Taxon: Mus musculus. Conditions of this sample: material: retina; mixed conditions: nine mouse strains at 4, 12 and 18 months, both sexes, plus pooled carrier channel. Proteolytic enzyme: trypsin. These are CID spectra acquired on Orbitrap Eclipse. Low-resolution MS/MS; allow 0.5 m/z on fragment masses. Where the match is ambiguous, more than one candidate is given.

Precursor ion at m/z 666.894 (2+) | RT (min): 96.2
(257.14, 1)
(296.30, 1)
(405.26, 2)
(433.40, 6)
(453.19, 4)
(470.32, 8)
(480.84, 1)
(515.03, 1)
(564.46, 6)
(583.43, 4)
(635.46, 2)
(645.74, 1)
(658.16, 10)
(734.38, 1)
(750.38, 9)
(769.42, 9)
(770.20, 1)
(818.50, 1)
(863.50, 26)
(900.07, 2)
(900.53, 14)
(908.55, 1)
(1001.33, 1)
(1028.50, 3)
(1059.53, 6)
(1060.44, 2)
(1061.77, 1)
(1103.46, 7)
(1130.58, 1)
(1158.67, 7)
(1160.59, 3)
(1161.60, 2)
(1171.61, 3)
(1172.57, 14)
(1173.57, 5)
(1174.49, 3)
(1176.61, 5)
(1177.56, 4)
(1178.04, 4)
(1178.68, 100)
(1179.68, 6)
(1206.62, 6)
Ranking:
  (+304.21)-QMWLPVVR [confident]
Modifications: a TMTpro tag on the N-terminus | Formula: C56[13C]7H102N14[15N]2O13S | Matched intensity: 37% | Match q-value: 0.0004 | From protein: Phosphoglycerate mutase 1 (Pgam1, Q9DBJ1) | Protein's organism: Mus musculus | Peptide ends: one end was not made by the enzyme
Interpreted peaks: 863.50 = b4; 900.53 = y7; 658.16 = parent-H2O++; 750.38 = b3; 769.42 = y6; 470.32 = y4; 1158.67 = b7; 1059.53 = b6; 564.46 = b2; 433.40 = b1; 583.43 = y5; 405.26 = a1; 1060.44 = b6 iso1